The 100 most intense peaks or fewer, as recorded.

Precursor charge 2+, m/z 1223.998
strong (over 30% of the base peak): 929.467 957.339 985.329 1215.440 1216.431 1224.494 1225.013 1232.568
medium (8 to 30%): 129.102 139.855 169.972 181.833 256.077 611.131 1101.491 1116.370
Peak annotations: y1-H2O 129.102; a9 957.339; b9 985.329; b10 1116.370; b11 1215.440; y11 1232.568
Shortlist:
1) [Gln->pyro-Glu]-QC[Carbamidomethyl]C[Carbamidomethyl]NSTGGHMVMGDSFNSSLFK (60%)
Observed mass: 2445.981 Da

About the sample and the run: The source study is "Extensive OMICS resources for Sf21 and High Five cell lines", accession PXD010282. Organisms in this study: Spodoptera frugiperda and Trichoplusia ni. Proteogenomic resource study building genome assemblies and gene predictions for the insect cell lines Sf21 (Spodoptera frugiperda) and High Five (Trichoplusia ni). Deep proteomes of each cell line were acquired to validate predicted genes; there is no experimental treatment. The sample: strain: High Five; material: cells; extract: tryptic peptides, high pH reversed-phase prefractionated; method: MaxQuant Andromeda peak list, HCD FTMS. The enzyme used for digestion was trypsin. Note that fragments of known charge are reported as if singly charged.